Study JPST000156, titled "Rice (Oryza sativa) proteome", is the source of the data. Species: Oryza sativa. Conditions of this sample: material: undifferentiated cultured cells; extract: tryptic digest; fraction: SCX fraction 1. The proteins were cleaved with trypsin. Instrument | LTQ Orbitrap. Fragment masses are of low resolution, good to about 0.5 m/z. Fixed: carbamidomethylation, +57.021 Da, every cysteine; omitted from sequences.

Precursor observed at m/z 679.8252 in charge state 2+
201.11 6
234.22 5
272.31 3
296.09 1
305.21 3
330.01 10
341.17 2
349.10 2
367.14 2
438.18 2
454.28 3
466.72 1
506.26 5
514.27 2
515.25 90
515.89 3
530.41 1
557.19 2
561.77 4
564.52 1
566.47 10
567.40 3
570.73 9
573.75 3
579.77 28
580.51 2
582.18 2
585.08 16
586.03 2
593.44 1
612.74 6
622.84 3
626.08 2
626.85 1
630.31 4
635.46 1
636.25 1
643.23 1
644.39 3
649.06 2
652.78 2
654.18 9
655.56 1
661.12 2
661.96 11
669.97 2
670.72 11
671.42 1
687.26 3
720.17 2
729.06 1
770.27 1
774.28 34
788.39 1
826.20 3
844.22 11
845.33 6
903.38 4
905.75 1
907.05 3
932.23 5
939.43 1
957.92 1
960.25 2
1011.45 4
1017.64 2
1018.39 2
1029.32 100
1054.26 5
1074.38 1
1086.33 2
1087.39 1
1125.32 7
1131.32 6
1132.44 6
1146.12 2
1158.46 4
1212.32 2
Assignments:
* 201.11 = b2
* 234.22 = y2
* 305.21 = y3
* 330.01 = b3
* 515.25 = y5
* 557.19 = a6
* 570.73 = y12-H2O²⁺
* 579.77 = y12²⁺
* 585.08 = b6
* 586.03 = b6+i
* 630.31 = y6
* 654.18 = b7-H2O
* 670.72 = precursor-H2O²⁺
* 687.26 = y7
* 774.28 = y8
* 826.20 = b9-H2O
* 844.22 = b9
* 932.23 = y10
* 1011.45 = y11-H2O
* 1029.32 = y11
* 1054.26 = b11
* 1125.32 = b12
* 1158.46 = y12
* 1212.32 = b13
Interpretation: AEEPSASGDPLASK (very high)
Theoretical neutral mass: 1357.6361 Da | Precursor mass error: -0.2 ppm | Backbone bonds with an ion: 10 of 13 | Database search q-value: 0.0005 | Protein: Eukaryotic translation initiation factor 3 subunit G (Os02g0788400, A3AC46) | Organism: Oryza sativa | Observed mass: 1357.636 Da